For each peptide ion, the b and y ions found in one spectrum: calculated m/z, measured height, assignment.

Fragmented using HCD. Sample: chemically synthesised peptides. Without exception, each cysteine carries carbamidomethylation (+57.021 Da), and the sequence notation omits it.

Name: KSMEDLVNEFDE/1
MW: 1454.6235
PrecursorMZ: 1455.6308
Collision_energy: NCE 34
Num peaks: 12
216.1343 3 b2+
347.1747 6 b3+
410.1558 5 y3+
476.2173 27 b4+
591.2443 68 b5+
653.2413 5 y5+
704.3284 69 b6+
803.3968 100 b7+
917.4397 29 b8+
1046.4823 30 b9+
1193.5507 14 b10+
1308.5776 12 b11+

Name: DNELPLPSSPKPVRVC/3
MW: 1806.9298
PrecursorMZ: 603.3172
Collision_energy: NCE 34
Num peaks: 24
179.0485 9 y1+
230.0771 59 b2+
278.1169 1 y2+
315.6732 1 y5++
359.1198 54 b3+
379.7207 1 y6++
428.2471 3 y7++
434.2180 1 y3+
471.7631 7 y8++
472.2038 2 b4+
515.2791 4 y9++
533.2864 1 y4+
563.8055 100 y10++
569.2566 1 b5+
620.3475 9 y11++
630.3392 9 y5+
668.8739 48 y12++
725.4160 9 y13++
758.4341 1 y6+
789.9373 2 y14++
855.4869 10 y7+
942.5189 2 y8+
1029.5510 3 y9+
1126.6038 9 y10+

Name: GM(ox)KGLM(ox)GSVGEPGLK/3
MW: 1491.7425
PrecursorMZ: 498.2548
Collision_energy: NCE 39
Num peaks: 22
147.1128 10 y1+
159.1128 5 y3++
205.0641 7 b2+
207.6392 1 y4++
252.1360 1 b5++
260.1969 8 y2+
317.2183 9 y3+
325.6537 1 b6++
333.1591 2 b3+
390.1806 2 b4+
397.6804 1 b8++
414.2711 100 y4+
503.2646 7 b5+
543.3137 3 y5+
600.3351 38 y6+
644.8501 1 y13++
650.3000 1 b6+
699.4036 13 y7+
707.3215 1 b7+
786.4356 2 y8+
794.3535 1 b8+
843.4570 6 y9+

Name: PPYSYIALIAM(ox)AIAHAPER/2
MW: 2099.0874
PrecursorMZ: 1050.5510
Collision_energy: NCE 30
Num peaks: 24
175.1190 3 y1+
358.1761 5 b3+
401.2143 6 y3+
445.2082 5 b4+
472.2514 5 y4+
608.2715 6 b5+
609.3104 3 y5+
680.3475 4 y6+
721.3555 10 b6+
792.3926 6 b7+
793.4315 3 y7+
864.4686 4 y8+
905.4767 8 b8+
953.4982 1 y17++
1002.0246 6 y18++
1011.5040 2 y9+
1018.5608 100 b9+
1082.5411 9 y10+
1089.5979 3 b10+
1195.6252 6 y11+
1308.7092 7 y12+
1379.7463 7 y13+
1492.8304 2 y14+
1655.8938 1 y15+

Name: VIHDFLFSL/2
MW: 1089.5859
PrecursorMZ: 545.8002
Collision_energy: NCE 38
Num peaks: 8
110.0706 39 H immonium
132.1019 89 y1+
219.1339 100 y2+
350.2187 37 b3+
465.2456 68 b4+
612.3140 93 b5+
725.3981 45 b6+
872.4665 6 b7+

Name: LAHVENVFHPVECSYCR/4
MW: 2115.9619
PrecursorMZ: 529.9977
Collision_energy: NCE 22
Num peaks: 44
168.0784 2 y2++
175.1190 5 y1+
185.1284 5 b2+
249.6101 17 y3++
275.6528 3 b5++
293.1261 13 y4++
322.1874 5 b3+
332.6743 6 b6++
335.1496 66 y2+
373.1414 25 y5++
382.2014 7 b10+++
382.2085 7 b7++
415.2242 5 b11+++
421.2558 3 b4+
437.6628 1 y6++
455.7427 1 b8++
458.2385 19 b12+++
485.2166 1 y11+++
498.2129 96 y3+
511.5820 7 b13+++
523.2309 1 y12+++
535.7233 5 y8++
540.5927 2 b14+++
550.2984 4 b5+
572.7985 1 b10++
585.2449 72 y4+
599.2679 1 y14+++
604.2528 1 y9++
622.3328 22 b11++
644.9542 1 y15+++
664.3413 14 b6+
668.6332 7 y16+++
677.7870 16 y10++
686.8541 100 b12++
727.3212 3 y11++
745.2756 13 y5+
763.4097 2 b7+
766.8694 27 b13++
784.3427 2 y12++
810.3854 19 b14++
891.9171 1 b15++
910.4781 2 b8+
1047.5370 2 b9+
1070.4393 3 y8+

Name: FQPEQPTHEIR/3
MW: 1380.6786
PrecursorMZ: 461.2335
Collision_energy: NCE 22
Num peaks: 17
175.1190 1 y1+
276.1343 19 b2+
277.6559 1 y4++
288.2030 1 y2+
328.1797 1 y5++
376.7061 1 y6++
417.2456 1 y3+
440.7354 2 y7++
502.2296 1 b4+
505.2567 1 y8++
553.7831 100 y9++
617.8124 1 y10++
630.2882 1 b5+
655.3522 1 y5+
752.4050 6 y6+
880.4636 1 y7+
1009.5061 1 y8+

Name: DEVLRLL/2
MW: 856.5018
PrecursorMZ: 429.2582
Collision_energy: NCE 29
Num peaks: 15
132.1019 4 y1+
245.0768 67 b2+
245.1860 4 y2+
257.6892 1 y4++
307.1689 1 b5++
307.2234 4 y5++
344.1452 6 b3+
363.7109 1 b6++
401.2871 21 y3+
457.2293 1 b4+
514.3712 82 y4+
613.3304 7 b5+
613.4396 100 y5+
726.4145 2 b6+
742.4822 1 y6+

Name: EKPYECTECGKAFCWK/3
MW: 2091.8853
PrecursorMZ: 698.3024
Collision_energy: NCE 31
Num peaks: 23
147.1128 14 y1+
258.1448 4 b2+
333.1921 18 y2+
355.1976 2 b3+
420.2153 2 y6++
493.2228 20 y3+
528.7413 8 y8++
593.2626 3 y9++
640.2912 14 y4+
643.7864 5 y10++
711.3283 24 y5+
723.8018 17 y11++
788.3231 31 y12++
839.4233 4 y6+
869.8547 28 y13++
896.4447 16 y7+
918.3811 100 y14++
1056.4753 18 y8+
1185.5179 10 y9+
1197.4551 4 b9+
1286.5657 10 y10+
1446.5963 8 y11+
1575.6389 5 y12+